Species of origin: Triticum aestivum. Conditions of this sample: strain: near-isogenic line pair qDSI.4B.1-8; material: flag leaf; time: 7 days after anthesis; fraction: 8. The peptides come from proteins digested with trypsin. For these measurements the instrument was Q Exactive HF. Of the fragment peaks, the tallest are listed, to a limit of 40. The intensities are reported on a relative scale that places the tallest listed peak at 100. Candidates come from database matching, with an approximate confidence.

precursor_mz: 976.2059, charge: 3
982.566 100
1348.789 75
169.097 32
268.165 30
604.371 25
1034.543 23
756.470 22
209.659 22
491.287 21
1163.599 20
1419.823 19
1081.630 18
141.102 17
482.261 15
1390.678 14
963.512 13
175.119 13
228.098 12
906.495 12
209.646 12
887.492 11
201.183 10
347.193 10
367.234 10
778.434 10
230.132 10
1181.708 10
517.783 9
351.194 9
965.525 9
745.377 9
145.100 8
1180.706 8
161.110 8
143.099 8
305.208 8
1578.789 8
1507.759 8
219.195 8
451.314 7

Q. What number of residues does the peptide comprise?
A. Its length is 27 residues.

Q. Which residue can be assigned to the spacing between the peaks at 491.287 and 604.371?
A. Observed 113.084, residue mass 113.084, matched to leucine or isoleucine (L/I).

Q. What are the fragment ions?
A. y1 at 175.119; y8 at 756.470; y10 at 982.566; y11 at 1081.630; y12 at 1180.706; y14 at 1348.789; y15 at 1419.823; b1 at 491.287; b2 at 604.371; b4 at 778.434; b5 at 906.495; b6 at 963.512; b7 at 1034.543; b8 at 1163.599; b12 at 1507.759; b13 at 1578.789; y10-NH3 at 965.525; b11-H2O at 1390.678; AP-CO internal at 141.102; AP internal at 169.097; VAP internal at 268.165; PAVV internal at 367.234; tag ion at 305.208; y12 M+1 at 1181.708

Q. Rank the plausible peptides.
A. {"[iTRAQ8plex]-WLSSQGAETGSVAPAVVPEGLGLVAAR": "99%"}

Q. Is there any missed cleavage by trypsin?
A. Zero.